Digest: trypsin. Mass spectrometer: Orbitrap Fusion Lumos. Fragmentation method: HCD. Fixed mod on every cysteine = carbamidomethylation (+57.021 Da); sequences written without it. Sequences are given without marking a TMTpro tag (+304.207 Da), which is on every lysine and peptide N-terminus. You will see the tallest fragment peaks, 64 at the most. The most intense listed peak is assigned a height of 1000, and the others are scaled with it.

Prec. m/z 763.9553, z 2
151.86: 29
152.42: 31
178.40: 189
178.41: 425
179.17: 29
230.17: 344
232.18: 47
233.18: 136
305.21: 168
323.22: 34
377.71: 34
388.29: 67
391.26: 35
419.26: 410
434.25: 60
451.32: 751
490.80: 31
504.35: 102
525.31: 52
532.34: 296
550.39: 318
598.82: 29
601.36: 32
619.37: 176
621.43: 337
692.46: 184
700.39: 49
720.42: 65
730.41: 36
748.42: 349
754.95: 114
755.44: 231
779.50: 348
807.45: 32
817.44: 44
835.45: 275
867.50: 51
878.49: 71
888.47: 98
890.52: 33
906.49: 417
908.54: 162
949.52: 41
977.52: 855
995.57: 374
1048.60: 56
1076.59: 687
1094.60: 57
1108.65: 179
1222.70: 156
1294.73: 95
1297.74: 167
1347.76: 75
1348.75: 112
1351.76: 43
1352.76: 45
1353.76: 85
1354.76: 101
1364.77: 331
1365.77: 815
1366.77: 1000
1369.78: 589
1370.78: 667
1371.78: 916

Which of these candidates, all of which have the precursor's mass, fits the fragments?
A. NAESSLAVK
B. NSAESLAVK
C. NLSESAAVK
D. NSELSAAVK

It's C: NLSESAAVK.

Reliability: 99%
Fragment matches: 977.52: b7 | 451.32: y1 | 1076.59: b8 | 906.49: b6 | 419.26: b1 | 995.57: y7 | 748.42: b4 | 779.50: y5 | 621.43: y3 | 550.39: y2 | 532.34: b2 | 835.45: b5 | 755.44: precursor-NH3^2 | 692.46: y4 | 1108.65: y8 | 619.37: b3 | 305.21: cleaved tag | 908.54: y6 | 754.95: precursor-H2O^2 | 504.35: a2 | 888.47: b6-H2O | 878.49: a6 | 720.42: a4 | 1048.60: a8 | 817.44: b5-H2O | 949.52: a7 | 730.41: b4-H2O | 391.26: a1 | 890.52: y6-H2O | 601.36: b3-H2O | 807.45: a5